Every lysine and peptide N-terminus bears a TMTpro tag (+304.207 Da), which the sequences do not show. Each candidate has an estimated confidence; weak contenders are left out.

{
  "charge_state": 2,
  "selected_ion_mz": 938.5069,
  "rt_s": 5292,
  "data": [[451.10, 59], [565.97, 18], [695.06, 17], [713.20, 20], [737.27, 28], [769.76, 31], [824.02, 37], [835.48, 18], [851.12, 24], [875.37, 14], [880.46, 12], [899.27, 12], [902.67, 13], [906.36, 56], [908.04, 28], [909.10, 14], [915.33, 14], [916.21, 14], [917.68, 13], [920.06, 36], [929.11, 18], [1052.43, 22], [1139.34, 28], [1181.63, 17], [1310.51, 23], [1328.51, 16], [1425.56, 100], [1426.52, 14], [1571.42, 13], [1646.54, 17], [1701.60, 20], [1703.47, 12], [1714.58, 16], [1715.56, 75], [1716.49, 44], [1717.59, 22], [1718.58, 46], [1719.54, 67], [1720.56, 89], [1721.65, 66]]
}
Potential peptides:
* KWEEEDIYR - 99%
Monoisotopic mass: 1875.0024 Da; Explained intensity: 42%; Backbone bonds with an ion: 7 of 8; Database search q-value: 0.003
Fragment matches:
  451.10 y_3
  565.97 y_4
  695.06 y_5
  713.20 b_6^2+
  737.27 b_1
  769.76 b_7^2+
  824.02 y_6
  906.36 b_2-NH3
  929.11 precursor-H2O^2+
  1052.43 b_3
  1139.34 y_8
  1181.63 b_4
  1310.51 b_5
  1425.56 b_6
  1426.52 b_6 isotope
  1701.60 b_8

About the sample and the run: The specimen is from Bacillus phage SPO1. Sample conditions: material: phage-infected cell lysate; extract: soluble protein after heat treatment (PISA); multiplexed conditions: buffer control, 3′3′-cGAMP 200 µM, 3′3′-cGG 200 µM; heat gradient 48–58 °C. Protein cleavage by trypsin. Fragmentation by CID; spectra measured on Orbitrap Eclipse. Fragment masses are of low resolution, good to about 0.5 m/z.